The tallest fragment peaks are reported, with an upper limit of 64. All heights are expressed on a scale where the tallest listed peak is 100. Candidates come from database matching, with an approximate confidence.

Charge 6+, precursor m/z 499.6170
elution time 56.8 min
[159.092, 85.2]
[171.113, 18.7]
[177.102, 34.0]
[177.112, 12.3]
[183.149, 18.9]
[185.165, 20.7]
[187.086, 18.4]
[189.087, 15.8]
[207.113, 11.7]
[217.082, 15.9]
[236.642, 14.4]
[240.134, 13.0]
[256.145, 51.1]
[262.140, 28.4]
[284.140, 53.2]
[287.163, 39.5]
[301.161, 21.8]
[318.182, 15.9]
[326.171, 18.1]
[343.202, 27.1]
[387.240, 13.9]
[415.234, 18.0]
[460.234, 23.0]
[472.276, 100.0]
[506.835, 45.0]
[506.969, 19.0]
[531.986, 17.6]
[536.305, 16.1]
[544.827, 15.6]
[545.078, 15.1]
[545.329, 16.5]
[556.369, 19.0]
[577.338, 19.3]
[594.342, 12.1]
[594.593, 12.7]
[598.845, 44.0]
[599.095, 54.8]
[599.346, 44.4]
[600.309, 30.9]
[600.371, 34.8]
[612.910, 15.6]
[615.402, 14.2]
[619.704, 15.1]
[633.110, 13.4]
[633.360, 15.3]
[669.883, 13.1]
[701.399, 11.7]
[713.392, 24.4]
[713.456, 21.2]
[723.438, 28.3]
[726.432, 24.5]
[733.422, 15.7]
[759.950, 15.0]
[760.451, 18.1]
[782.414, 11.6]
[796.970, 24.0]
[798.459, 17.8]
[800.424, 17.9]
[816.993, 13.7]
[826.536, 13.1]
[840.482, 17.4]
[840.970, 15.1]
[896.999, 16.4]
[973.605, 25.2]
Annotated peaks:
immonium W	159.092
b2	171.113
y4²⁺	236.642
y2	262.140
b3	318.182
internal-PID	326.171
a4	387.240
b4	415.234
y4	472.276
y5	600.371
y10²⁺	615.402
y6	713.456
y12²⁺	723.438
y13²⁺	796.970
y7	826.536
y14²⁺	840.482
y8	973.605
Candidate peptides:
#1 IGFPWSEIRNISFSEKKFIIKPIDK: 0.99
PTMs: none; Molecular formula: C143H222N34O36; Precursor error: -0.1 ppm; Bond coverage: 13 of 24; Order taken from the database: I1-G2, W5-I11, S14-E15, P22-I23, D24-K25

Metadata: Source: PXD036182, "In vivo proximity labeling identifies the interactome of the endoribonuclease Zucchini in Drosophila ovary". The biological material was derived from Drosophila melanogaster. The sample: material: ovary; genotype: transgenic Zucchini-TurboID; treatment: bait: Zucchini-TurboID; extract: streptavidin-enriched biotinylated peptides. Protease for the digest: trypsin. Fragmentation was carried out by HCD, with Orbitrap Eclipse as the instrument.